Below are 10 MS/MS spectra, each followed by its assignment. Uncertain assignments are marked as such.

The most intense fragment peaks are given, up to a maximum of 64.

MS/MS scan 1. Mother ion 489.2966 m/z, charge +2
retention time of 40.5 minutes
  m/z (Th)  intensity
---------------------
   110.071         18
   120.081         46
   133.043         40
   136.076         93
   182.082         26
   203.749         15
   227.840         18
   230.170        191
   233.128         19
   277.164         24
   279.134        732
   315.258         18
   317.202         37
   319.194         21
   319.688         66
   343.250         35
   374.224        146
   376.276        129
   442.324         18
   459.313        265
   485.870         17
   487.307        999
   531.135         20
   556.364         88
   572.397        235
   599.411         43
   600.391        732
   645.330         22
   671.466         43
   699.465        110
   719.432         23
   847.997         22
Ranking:
  [TMT6plex]-SGLIVPY, 98%
Formula: C44[13C]4H77N8[15N]O12
Mass error: -1.0 ppm
Backbone bonds with an ion: 6 of 6
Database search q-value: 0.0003
Neutral mass: 976.579 Da
Fragment annotation: {"136.076": "imm Y", "182.082": "y1", "230.170": "cleaved tag", "279.134": "y2", "317.202": "b1", "374.224": "b2", "459.313": "a3", "487.307": "b3", "572.397": "a4", "600.391": "b4", "671.466": "a5", "699.465": "b5"}

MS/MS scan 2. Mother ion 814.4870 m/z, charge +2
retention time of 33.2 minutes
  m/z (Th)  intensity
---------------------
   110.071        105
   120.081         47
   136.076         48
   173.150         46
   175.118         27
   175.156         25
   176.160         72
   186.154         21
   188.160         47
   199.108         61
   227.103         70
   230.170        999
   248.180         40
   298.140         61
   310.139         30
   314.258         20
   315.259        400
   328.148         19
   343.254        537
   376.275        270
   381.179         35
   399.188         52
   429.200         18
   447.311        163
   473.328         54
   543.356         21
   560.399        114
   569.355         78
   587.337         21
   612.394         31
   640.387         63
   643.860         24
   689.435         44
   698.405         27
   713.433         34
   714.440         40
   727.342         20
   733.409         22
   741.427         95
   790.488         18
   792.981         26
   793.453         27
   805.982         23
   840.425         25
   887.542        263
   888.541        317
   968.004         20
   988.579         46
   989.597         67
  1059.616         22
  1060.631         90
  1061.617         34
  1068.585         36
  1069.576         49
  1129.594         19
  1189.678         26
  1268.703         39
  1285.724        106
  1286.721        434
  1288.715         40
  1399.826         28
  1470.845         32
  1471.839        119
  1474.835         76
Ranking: unidentified
Neutral mass: 1626.959 Da

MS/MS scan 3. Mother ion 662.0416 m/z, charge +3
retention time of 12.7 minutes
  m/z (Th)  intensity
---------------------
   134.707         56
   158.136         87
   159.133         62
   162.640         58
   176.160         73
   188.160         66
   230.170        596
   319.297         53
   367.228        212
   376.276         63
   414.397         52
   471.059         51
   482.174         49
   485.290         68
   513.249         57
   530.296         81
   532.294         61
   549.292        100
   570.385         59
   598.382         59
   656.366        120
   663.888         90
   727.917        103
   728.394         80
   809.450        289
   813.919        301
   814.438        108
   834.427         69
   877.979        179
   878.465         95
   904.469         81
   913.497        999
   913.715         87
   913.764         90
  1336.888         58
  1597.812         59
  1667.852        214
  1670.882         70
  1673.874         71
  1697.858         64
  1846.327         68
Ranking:
  [TMT6plex]-HYEGSTVPEK[TMT6plex]K[TMT6plex] plus a sodium ion in place of a proton (+21.982 Da), site not determined, 40%
Neutral mass: 1983.103 Da
Fragment annotation: {"230.170": "cleaved tag", "367.228": "b1", "376.276": "y1", "513.249": "b7^2", "530.296": "b2", "656.366": "parent-17^3", "727.917": "y9^2", "809.450": "y10^2"}

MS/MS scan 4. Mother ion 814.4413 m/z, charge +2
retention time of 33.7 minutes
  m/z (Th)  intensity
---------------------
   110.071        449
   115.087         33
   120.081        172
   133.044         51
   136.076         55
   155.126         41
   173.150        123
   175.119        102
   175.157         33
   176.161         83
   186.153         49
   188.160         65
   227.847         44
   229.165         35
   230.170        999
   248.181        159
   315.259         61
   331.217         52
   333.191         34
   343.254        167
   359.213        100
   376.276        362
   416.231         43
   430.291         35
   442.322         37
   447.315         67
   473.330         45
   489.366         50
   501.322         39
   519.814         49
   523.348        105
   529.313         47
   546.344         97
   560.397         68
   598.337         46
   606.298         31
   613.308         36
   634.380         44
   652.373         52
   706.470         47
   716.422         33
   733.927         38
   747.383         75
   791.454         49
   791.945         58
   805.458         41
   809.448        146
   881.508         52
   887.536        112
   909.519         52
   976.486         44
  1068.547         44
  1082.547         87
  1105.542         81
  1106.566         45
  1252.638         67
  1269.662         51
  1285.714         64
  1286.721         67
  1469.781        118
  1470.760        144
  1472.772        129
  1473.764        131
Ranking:
  [TMT6plex]-EGLW[Dioxidation]TQEFK[TMT6plex], 90%
Formula: C69[13C]8H116N14[15N]2O22
Mass error: +1.3 ppm
Backbone bonds with an ion: 7 of 8
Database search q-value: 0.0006
Neutral mass: 1626.868 Da
Fragment annotation: {"120.081": "imm F", "230.170": "cleaved tag", "331.217": "a1", "359.213": "b1", "376.276": "y1", "416.231": "b2", "501.322": "a3", "523.348": "y2", "529.313": "b3", "634.380": "y3-18", "747.383": "b4", "881.508": "y5", "976.486": "b6", "1082.547": "y6-17", "1105.542": "b7", "1252.638": "y8-17", "1269.662": "y8"}

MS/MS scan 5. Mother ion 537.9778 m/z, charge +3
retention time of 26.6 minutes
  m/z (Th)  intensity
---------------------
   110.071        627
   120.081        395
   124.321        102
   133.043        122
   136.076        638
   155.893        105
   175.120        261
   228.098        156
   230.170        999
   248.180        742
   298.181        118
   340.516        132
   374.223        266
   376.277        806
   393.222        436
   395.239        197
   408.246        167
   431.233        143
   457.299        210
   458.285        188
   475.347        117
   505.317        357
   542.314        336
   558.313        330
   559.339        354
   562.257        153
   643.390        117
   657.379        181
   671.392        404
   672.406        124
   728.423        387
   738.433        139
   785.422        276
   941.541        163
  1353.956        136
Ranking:
  [TMT6plex]-GSP[Oxidation]AINVAVHVFR, 30%
Neutral mass: 1610.912 Da
Fragment annotation: {"110.071": "imm H", "120.081": "imm F", "175.120": "y1", "230.170": "cleaved tag", "374.223": "b2", "558.313": "b4", "657.379": "y5", "671.392": "b5", "728.423": "y6", "785.422": "b6", "941.541": "y8"}

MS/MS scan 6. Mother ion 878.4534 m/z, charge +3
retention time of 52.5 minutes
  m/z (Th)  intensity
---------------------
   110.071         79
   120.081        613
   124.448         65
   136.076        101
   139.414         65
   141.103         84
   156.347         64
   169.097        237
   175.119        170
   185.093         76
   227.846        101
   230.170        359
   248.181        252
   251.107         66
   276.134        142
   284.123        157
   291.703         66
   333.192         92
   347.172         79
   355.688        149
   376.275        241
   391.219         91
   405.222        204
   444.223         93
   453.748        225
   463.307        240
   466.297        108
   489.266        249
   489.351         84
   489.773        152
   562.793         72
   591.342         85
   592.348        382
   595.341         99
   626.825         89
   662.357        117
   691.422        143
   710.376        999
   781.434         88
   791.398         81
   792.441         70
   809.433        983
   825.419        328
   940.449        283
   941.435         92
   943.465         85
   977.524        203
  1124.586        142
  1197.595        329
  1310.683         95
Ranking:
  [TMT6plex]-HVEDVPAFQALGSLN[Deamidated]DLQFFR, 95%
Formula: C118[13C]4H182N29[15N]O35
Mass error: -4.0 ppm
Backbone bonds with an ion: 13 of 20
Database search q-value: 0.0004
Neutral mass: 2632.338 Da
Fragment annotation: {"110.071": "imm H", "120.081": "imm F", "141.103": "int. PA-28", "169.097": "int. PA", "175.119": "y1", "230.170": "cleaved tag", "276.134": "int. FQ", "347.172": "int. AFQ", "355.688": "b4^2", "405.222": "b5^2", "444.223": "int. PAFQ", "453.748": "b6^2", "466.297": "b2", "489.266": "b7^2", "562.793": "b8^2", "595.341": "b3", "626.825": "b9^2", "662.357": "b10^2", "710.376": "b4", "809.433": "b5", "825.419": "y6", "940.449": "y7", "977.524": "b7", "1124.586": "b8", "1197.595": "y10", "1310.683": "y11"}

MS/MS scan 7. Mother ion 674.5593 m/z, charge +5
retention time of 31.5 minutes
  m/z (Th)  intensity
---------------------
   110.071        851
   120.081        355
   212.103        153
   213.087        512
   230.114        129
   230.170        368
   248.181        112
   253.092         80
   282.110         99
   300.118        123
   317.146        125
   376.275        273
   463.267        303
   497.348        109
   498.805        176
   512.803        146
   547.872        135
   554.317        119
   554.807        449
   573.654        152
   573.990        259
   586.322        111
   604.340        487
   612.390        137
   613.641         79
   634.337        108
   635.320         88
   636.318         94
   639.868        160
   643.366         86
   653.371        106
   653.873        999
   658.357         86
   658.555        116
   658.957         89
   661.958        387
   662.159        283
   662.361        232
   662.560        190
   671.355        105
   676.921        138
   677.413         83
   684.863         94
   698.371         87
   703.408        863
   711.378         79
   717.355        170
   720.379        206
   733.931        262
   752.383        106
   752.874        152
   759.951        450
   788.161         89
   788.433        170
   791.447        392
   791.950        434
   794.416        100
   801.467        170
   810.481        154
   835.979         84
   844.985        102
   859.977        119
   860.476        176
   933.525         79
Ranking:
  [TMT6plex]-VRPEVDVM[Oxidation]C[Carbamidomethyl]TAFHDNEETFLK[TMT6plex]K[TMT6plex], 99%
Formula: C140[13C]12H241N34[15N]3O44S2
Mass error: +2.6 ppm
Backbone bonds with an ion: 12 of 21
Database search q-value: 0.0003
Neutral mass: 3367.760 Da
Fragment annotation: {"110.071": "imm H", "120.081": "imm F", "230.170": "cleaved tag", "376.275": "y1", "463.267": "b6^2", "497.348": "y4^2", "512.803": "b7^2", "547.872": "y5^2", "573.654": "y10^3", "573.990": "y10^3 isotope", "586.322": "b8^2", "612.390": "y6^2", "676.921": "y7^2", "733.931": "y8^2", "752.383": "b11^2", "791.447": "y9^2", "791.950": "y9^2 isotope", "859.977": "y10^2", "860.476": "y10^2 isotope", "933.525": "y11^2"}

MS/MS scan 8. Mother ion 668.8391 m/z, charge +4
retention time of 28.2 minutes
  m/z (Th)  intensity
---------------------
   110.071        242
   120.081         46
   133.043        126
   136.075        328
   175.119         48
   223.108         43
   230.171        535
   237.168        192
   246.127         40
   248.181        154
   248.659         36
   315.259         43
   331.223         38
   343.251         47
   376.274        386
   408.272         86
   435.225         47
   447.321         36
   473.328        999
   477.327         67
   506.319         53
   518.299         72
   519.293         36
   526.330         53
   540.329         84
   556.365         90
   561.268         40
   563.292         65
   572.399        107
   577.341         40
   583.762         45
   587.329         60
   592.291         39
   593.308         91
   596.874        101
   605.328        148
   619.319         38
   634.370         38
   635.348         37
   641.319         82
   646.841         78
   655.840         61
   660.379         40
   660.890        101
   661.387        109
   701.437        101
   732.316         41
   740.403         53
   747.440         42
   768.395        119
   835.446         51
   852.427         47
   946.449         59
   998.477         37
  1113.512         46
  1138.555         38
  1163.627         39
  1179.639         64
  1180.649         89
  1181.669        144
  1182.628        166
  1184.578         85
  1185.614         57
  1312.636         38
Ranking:
  K[TMT6plex]C[Carbamidomethyl]SYTEDAQC[Carbamidomethyl]IDGTIEVPK[TMT6plex], 80%
  [TMT6plex]-KC[Carbamidomethyl]SYTEDAQC[Carbamidomethyl]IDGTIEVPK[TMT6plex], 20%
Neutral mass: 2671.327 Da
Fragment annotation (first sequence): {"133.043": "imm C(cam)", "136.075": "imm Y", "230.171": "cleaved tag", "237.168": "y2^2", "376.274": "y1", "435.225": "b5^2", "473.328": "y2", "518.299": "b2", "572.399": "y3", "577.341": "a3", "583.762": "b8-18^2", "587.329": "b3-18", "605.328": "b3", "701.437": "y4", "768.395": "b4", "852.427": "b5-17", "998.477": "b6", "1113.512": "b7"}

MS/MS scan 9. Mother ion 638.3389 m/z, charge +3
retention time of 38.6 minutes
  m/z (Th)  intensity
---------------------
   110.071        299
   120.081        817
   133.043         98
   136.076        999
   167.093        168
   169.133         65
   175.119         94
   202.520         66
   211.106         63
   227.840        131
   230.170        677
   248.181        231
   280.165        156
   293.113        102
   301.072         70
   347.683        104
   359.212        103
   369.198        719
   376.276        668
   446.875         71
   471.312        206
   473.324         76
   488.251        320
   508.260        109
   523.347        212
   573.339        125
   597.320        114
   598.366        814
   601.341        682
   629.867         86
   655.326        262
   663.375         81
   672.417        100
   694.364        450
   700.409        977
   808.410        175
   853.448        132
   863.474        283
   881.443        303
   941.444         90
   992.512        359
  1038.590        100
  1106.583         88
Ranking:
  [TMT6plex]-EELVYELNPLDH[Carbamidomethyl]R, 75%
Neutral mass: 1911.995 Da
Fragment annotation: {"110.071": "imm H", "136.076": "imm Y", "175.119": "y1", "230.170": "cleaved tag", "293.113": "int. YE", "347.683": "y5^2", "359.212": "b1", "369.198": "y2", "488.251": "b2", "573.339": "a3", "597.320": "y4", "601.341": "b3", "672.417": "a4", "694.364": "y5", "700.409": "b4", "808.410": "y6", "863.474": "b5", "992.512": "b6"}

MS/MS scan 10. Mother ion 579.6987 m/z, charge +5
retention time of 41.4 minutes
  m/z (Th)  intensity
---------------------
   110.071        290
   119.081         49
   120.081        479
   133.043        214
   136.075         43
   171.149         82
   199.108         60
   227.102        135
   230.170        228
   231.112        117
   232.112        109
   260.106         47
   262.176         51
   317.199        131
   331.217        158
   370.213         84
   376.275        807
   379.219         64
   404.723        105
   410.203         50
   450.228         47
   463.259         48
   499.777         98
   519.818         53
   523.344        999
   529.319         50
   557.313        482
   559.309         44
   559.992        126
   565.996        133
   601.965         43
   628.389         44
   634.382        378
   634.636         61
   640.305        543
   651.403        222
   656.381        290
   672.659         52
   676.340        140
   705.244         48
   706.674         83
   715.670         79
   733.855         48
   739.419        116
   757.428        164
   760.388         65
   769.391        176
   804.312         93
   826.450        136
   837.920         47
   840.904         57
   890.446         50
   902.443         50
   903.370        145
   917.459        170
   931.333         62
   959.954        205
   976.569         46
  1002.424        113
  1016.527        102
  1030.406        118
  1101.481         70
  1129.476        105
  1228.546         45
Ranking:
  [TMT6plex]-TPEVTC[Carbamidomethyl]VVVDVSHEDPEVQFK[TMT6plex] with a sodium ion in place of a proton (+21.982 Da); the site is not settled, 90%
Neutral mass: 2893.457 Da
Fragment annotation: {"110.071": "imm H", "120.081": "imm F", "133.043": "imm C(cam)", "199.108": "int. PE-28", "227.102": "int. PE", "230.170": "cleaved tag", "232.112": "int. C[Carbamidomethyl]V-28", "260.106": "int. C[Carbamidomethyl]V", "262.176": "y2^2", "331.217": "b1", "376.275": "y1", "523.344": "y2", "529.319": "a3", "557.313": "b3", "628.389": "a4", "651.403": "y3", "656.381": "b4", "739.419": "b5-18", "757.428": "b5", "837.920": "b13^2", "840.904": "y12^2", "890.446": "y13^2", "902.443": "b14^2", "917.459": "b6", "959.954": "b15^2", "976.569": "y6", "1016.527": "b7"}

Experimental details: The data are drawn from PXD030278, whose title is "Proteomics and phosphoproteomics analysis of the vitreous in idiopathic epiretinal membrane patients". The sample comes from Homo sapiens. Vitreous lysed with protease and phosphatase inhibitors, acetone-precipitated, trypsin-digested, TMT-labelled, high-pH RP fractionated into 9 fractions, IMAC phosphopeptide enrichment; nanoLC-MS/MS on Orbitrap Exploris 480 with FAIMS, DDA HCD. Sample conditions: material: vitreous humor. Enzyme: trypsin. The mass spectrometer used was Orbitrap Exploris 480, with HCD as the fragmentation method.